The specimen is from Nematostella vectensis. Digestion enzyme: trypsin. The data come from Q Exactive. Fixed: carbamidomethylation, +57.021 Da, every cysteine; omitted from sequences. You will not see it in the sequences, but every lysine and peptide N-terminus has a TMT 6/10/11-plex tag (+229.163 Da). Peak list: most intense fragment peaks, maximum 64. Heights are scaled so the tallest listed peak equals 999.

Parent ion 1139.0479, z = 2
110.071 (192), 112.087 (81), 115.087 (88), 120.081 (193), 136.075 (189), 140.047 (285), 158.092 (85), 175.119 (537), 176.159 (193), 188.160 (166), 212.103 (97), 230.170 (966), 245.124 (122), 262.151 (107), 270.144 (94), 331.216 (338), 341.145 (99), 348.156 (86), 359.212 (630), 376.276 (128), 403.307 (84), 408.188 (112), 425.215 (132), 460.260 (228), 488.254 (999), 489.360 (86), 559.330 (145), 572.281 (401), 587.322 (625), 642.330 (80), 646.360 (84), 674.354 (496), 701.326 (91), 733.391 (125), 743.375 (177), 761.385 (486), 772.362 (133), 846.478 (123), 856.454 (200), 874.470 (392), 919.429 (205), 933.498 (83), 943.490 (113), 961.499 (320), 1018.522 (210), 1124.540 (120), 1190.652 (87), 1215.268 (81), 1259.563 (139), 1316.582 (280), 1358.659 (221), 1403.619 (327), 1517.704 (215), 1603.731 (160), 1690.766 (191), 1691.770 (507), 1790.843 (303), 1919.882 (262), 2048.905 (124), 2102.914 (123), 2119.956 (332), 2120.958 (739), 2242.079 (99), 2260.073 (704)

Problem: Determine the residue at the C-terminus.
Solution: Arginine, R.

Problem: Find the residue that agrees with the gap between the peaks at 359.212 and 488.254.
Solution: The separation is 129.042, consistent with glutamate (E) at residue mass 129.043.

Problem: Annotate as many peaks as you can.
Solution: 175.119 = y1 | 262.151 = y2 | 425.215 = y3 | 572.281 = y4 | 701.326 = y5 | 772.362 = y6 | 919.429 = y7 | 1259.563 = y10 | 1316.582 = y11 | 1403.619 = y12 | 1603.731 = y14 | 1690.766 = y15 | 359.212 = b1 | 488.254 = b2 | 587.322 = b3 | 674.354 = b4 | 761.385 = b5 | 874.470 = b6 | 961.499 = b7 | 1018.522 = b8 | 1358.659 = b11 | 158.092 = y1-NH3 | 245.124 = y2-NH3 | 408.188 = y3-NH3 | 743.375 = b5-H2O | 856.454 = b6-H2O | 943.490 = b7-H2O | 331.216 = a1 | 460.260 = a2 | 559.330 = a3 | 646.360 = a4 | 733.391 = a5 | 846.478 = a6 | 212.103 = PN internal | 341.145 = PNE internal | 348.156 = EFA internal | 112.087 = R-NH3 immonium | 120.081 = F immonium | 136.075 = Y immonium | 230.170 = whole tag

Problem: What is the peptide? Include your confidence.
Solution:
* EEVSSLSGPNEFAEFYSR (prob. 99%)